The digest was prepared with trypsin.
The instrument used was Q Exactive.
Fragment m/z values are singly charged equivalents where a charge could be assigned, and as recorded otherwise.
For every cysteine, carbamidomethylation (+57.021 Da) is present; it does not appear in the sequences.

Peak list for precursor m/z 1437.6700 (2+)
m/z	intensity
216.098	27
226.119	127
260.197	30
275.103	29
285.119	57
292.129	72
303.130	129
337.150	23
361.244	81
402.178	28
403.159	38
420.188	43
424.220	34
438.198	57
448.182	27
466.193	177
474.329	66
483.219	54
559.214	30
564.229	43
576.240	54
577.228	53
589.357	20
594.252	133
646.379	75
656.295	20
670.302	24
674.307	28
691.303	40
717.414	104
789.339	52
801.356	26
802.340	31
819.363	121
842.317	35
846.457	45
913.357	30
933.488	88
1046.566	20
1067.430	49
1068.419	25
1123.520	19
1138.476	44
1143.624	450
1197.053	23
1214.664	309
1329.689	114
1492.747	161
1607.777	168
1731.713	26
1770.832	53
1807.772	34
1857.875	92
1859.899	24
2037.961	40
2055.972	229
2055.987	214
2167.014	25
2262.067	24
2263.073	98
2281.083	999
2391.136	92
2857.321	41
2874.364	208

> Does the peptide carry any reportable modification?
Nope.

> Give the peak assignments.
* 2281.083 = y21
* 1143.624 = y11
* 1214.664 = y12
* 2055.972 = y19
* 466.193 = b4
* 1607.777 = y15
* 1492.747 = y14
* 594.252 = b5
* 303.130 = b3
* 226.119 = internal QP
* 819.363 = b7
* 1329.689 = y13
* 717.414 = y7
* 2263.073 = y21-H2O
* 2391.136 = y22-H2O
* 1857.875 = y17
* 933.488 = y9
* 361.244 = y3
* 646.379 = y6
* 292.129 = internal QY
* 474.329 = y4
* 285.119 = b3-H2O
* 438.198 = a4
* 576.240 = b5-H2O
* 1770.832 = y16
* 577.228 = b5-NH3
* 846.457 = y8
* 420.188 = internal QYQ
* 564.229 = internal PTSYD
* 2037.961 = y19-H2O
* 691.303 = b6
* 424.220 = internal PQPT
* 802.340 = b7-NH3
* 260.197 = y2
* 216.098 = internal SQ
* 448.182 = b4-H2O
* 1731.713 = b15
* 801.356 = b7-H2O
* 2167.014 = y20-NH3
* 589.357 = y5
* 1046.566 = y10

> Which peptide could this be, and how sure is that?
SSQYQPQPTSYDYDAPLSEAGDITLK [99%]